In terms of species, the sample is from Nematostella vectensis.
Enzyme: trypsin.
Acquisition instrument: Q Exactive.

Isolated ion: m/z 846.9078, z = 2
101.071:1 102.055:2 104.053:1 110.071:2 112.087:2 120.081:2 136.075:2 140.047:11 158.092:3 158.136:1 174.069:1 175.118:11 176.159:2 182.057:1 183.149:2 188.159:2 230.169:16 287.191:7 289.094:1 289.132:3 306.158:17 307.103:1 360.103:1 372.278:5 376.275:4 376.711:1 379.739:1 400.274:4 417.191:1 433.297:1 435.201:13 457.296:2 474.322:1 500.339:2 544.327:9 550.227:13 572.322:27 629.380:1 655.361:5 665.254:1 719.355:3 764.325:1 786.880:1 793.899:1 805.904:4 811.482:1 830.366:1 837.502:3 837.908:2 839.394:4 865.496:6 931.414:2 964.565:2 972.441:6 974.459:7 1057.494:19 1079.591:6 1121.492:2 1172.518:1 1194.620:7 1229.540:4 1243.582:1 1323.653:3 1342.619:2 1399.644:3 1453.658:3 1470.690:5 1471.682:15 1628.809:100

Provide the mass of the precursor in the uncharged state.
M = (m/z − 1.00728) × 2 = 1691.801 Da.

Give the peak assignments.
y1 at 175.118, y2 at 306.158, y3 at 435.201, y4 at 550.227, y5 at 665.254, y6 at 764.325, y8 at 974.459, y9 at 1121.492, b1 at 287.191, b2 at 400.274, b3 at 457.296, b4 at 572.322, b5 at 719.355, y1-NH3 at 158.092, y2-NH3 at 289.132, y3-H2O at 417.191, y9-CH4SO at 1057.494, y10-CH4SO at 1172.518, y11-CH4SO at 1229.540, y12-CH4SO at 1342.619, b5-CH4SO at 655.361, b7-CH4SO at 865.496, b8-CH4SO at 964.565, b9-CH4SO at 1079.591, b10-CH4SO at 1194.620, b11-CH4SO at 1323.653, a2 at 372.278, a4 at 544.327, prec-H2O 2+ at 837.908, DDE internal at 360.103, immonium E at 102.055, immonium M at 104.053, immonium R-NH3 at 112.087, whole tag at 230.169

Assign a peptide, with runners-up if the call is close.
(tmt)-GLGDM(ox)PIVDDEMR 0.99

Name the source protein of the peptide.
Coatomer subunit beta (NEMVEDRAFT_v1g124098, A7SMS0), residues 483 to 495 (other genes whose proteins hold it: 1).

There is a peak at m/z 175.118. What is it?
The peak at m/z 175.118 belongs to y1, i.e. the last residue (R), charge 1+.

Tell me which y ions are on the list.
y1, y2, y3, y4, y5, y6, y8 and y9.